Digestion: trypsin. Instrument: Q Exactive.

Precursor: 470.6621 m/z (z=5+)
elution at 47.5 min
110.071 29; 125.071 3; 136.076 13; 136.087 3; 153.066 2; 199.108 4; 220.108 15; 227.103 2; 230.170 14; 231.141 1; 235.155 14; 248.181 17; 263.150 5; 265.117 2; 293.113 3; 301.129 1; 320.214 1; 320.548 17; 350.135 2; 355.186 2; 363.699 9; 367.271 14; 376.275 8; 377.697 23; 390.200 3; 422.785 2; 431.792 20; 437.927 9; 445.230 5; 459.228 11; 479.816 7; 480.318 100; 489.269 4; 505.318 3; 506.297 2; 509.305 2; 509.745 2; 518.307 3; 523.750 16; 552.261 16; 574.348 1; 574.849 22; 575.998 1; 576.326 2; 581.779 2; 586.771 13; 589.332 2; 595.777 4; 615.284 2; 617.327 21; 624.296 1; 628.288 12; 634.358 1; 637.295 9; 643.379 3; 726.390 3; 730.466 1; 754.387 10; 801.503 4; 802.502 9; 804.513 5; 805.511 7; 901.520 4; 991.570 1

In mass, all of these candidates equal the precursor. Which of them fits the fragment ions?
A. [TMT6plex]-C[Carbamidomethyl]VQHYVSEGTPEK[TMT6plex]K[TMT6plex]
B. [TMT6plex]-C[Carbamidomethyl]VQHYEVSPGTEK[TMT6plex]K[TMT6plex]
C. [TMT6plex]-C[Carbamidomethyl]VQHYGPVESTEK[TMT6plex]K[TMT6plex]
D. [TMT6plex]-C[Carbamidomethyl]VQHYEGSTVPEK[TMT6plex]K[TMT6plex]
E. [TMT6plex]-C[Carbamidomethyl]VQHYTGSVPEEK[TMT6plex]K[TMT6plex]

Choice D ([TMT6plex]-C[Carbamidomethyl]VQHYEGSTVPEK[TMT6plex]K[TMT6plex]).

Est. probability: 0.99
Fragment assignments:
376.275  y1
367.271  y2²⁺
431.792  y3²⁺
480.318  y4²⁺
320.548  y4³⁺
390.200  b1
489.269  b2
617.327  b3
754.387  b4
377.697  b4²⁺
459.228  b5²⁺
523.750  b6²⁺
552.261  b7²⁺
595.777  b8²⁺
422.785  y3-H2O²⁺
586.771  b8-H2O²⁺
637.295  b9-H2O²⁺
589.332  a3
726.390  a4
199.108  internal PE-CO
227.103  internal PE
265.117  internal YE-CO
293.113  internal YE
301.129  internal HY
350.135  internal YEG
110.071  imm H
136.076  imm Y
230.170  cleaved tag